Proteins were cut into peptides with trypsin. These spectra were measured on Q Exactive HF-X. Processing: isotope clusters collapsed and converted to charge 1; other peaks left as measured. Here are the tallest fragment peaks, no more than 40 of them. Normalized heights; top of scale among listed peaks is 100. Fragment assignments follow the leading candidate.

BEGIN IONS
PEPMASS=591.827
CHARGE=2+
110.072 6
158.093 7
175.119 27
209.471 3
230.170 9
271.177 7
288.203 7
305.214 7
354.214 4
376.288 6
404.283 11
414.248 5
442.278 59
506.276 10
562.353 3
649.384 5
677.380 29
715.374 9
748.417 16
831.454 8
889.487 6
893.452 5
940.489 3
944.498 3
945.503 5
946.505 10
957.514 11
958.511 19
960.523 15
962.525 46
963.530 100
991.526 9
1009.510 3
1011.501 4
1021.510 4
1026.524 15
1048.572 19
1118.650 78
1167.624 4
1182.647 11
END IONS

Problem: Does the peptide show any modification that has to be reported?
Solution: Yes, it bears a TMTpro tag on the N-terminus and oxidation on M6.

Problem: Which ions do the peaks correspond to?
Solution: {"y1": 175.119, "y2": 288.203, "y4": 506.276, "b1": 404.283, "b3": 562.353, "b4": 677.380, "b5": 748.417, "y1-NH3": 158.093, "y2-NH3": 271.177, "y4-CH4SO": 442.278, "y7-CH4SO": 715.374, "b6-CH4SO": 831.454, "a1": 376.288, "a4": 649.384, "precursor": 1182.647, "tag ion": 305.214}

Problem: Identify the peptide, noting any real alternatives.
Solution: [TMTpro]-VSADAM[Oxidation]LR
Confidence: almost certain, 99%
Alternative assignments: none found

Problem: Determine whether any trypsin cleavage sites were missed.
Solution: Count: 0.

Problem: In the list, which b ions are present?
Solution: b1, b3, b4 and b5.